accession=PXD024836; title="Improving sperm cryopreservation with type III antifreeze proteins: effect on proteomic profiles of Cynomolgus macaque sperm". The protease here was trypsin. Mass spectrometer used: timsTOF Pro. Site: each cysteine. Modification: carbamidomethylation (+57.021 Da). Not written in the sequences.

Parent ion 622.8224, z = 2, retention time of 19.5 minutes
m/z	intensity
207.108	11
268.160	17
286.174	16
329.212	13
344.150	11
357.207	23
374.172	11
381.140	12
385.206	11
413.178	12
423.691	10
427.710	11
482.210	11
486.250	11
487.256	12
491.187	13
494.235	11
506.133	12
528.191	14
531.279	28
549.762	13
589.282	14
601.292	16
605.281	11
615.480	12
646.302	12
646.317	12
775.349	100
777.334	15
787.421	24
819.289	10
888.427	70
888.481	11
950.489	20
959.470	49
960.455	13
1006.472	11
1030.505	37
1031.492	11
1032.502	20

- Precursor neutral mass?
  1243.630 Da. Working: subtract the proton mass 1.00728 from the m/z, then multiply by 2.

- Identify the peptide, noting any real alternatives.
  LTAALEDEQVR
Chance of being right: 0.99
Alternative assignments: nothing close

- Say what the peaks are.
  y4 = 531.279 | y5 = 646.317 | y6 = 775.349 | y7 = 888.427 | y8 = 959.470 | y9 = 1030.505 | b3 = 286.174 | b4 = 357.207 | b3-18 = 268.160 | a4 = 329.212 | internal AALE = 385.206

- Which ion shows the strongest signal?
  m/z 775.349 is labelled y6, which refers to the last 6 residues (EDEQVR), charge 1+.